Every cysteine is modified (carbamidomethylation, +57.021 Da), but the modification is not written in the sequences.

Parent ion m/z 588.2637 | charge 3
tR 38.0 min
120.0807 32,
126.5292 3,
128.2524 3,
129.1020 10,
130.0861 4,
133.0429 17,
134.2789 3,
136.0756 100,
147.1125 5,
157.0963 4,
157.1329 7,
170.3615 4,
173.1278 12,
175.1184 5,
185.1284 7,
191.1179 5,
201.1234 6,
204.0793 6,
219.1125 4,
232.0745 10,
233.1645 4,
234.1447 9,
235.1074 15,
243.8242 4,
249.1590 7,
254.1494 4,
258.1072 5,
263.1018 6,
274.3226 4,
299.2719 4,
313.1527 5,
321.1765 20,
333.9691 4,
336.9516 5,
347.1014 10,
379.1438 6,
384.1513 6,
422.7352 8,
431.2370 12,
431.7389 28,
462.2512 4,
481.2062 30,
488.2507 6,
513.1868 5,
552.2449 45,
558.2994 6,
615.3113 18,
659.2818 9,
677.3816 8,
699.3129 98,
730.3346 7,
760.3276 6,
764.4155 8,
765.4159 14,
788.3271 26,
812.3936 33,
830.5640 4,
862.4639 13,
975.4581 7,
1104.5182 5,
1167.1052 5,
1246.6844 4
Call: LACADGAEYLFACSSK (very strong)
Modifications: only the fixed ones
Mass error: -0.5 ppm
Explained intensity: 66%
Order not shown by the fragments: L1-A2, C3-A7
Marked peaks:
Y immonium	136.0756
y6	699.3129
y5	552.2449
y7	812.3936
F immonium	120.0807
y4	481.2062
b8	788.3271
y3	321.1765
C(cam) immonium	133.0429
int(CAD)	347.1014
y1-H2O	129.1020
int(AC)	232.0745
y2	234.1447
b7	659.2818
b2	185.1284
y8	975.4581
a2	157.1329
a8	760.3276
int(FAC)	379.1438
int(AC-CO)	204.0793
y1	147.1125
int(FA-CO)	191.1179
int(GAE)	258.1072
y1-NH3	130.0861
int(FA)	219.1125

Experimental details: Digestion of the proteins employed trypsin. The measurements were made on Orbitrap Fusion.